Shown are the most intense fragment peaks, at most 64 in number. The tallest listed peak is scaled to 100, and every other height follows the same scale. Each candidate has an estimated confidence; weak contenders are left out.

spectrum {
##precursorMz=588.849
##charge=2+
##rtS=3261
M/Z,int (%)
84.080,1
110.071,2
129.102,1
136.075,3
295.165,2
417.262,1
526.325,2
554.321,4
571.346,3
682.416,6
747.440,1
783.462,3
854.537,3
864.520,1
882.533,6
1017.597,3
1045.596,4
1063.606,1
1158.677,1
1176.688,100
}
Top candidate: RLFHKTVYL - 0.99
Mods: none
Calculated monoisotopic mass: 1175.6815 Da
Share of listed intensity explained: 95%
Backbone bonds with an ion: 6 of 8
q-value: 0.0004
From protein: Etoposide-induced protein 2.4 homolog (EI24, O14681)
Organism: Homo sapiens
Precursor neutral mass: 1175.683 Da
Marked peaks: {"84.08": "imm K-17", "110.07": "imm H", "136.08": "imm Y", "295.17": "y_2", "417.26": "b_3", "526.33": "a_4", "554.32": "b_4", "682.42": "b_5", "783.46": "b_6", "854.54": "a_7", "864.52": "b_7-18", "882.53": "b_7", "1017.60": "a_8", "1045.60": "b_8", "1176.69": "parent"}

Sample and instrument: Organism(s): Homo sapiens. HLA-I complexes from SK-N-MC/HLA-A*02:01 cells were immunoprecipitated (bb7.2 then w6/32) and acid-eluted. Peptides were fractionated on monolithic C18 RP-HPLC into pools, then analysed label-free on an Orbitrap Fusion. Protease digestion: not performed. MS/MS acquired on Orbitrap Fusion.